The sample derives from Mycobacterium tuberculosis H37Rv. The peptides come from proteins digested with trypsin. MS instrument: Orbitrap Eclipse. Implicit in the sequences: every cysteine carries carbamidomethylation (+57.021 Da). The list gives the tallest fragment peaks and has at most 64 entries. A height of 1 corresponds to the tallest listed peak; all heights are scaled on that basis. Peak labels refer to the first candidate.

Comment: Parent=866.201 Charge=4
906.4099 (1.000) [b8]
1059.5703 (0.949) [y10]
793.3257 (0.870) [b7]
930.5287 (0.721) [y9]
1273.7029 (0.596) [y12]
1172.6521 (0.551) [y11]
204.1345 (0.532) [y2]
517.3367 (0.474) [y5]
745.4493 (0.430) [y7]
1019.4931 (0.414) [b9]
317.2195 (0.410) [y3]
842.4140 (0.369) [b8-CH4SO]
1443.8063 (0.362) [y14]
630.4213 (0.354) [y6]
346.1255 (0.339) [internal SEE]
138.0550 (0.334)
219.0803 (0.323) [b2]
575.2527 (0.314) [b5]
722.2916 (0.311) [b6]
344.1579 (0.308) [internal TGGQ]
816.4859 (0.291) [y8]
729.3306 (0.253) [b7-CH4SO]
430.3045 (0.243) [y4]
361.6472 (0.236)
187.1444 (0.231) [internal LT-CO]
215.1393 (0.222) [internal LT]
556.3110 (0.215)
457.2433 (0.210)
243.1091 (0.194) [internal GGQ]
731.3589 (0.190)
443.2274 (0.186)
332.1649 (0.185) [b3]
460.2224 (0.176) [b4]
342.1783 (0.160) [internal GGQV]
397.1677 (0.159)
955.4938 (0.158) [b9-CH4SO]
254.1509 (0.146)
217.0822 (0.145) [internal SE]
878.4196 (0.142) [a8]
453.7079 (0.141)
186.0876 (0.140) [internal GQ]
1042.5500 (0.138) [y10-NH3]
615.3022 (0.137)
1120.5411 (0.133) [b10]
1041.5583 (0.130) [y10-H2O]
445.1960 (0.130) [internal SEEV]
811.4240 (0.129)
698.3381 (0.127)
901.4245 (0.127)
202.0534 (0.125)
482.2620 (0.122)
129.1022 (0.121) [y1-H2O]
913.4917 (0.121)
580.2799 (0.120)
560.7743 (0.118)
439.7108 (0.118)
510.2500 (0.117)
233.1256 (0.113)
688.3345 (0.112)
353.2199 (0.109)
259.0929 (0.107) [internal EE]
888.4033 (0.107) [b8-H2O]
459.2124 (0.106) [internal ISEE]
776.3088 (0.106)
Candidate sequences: {"AM[Oxidation]LQDM[Oxidation]AILTGGQVISEEVGLTLENADLSLLGK": "high, 99%"}
Modified residues: oxidation on M2 and oxidation on M6
Chemical formula: C148H253N37O53S2
Calculated monoisotopic mass: 3460.7681 Da
Bonds covered: 21 of 32
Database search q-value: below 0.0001
Observed mass: 3460.775 Da
Residues the ladder does not order: A1-M2, G11-V19, G20-L21, G32-K33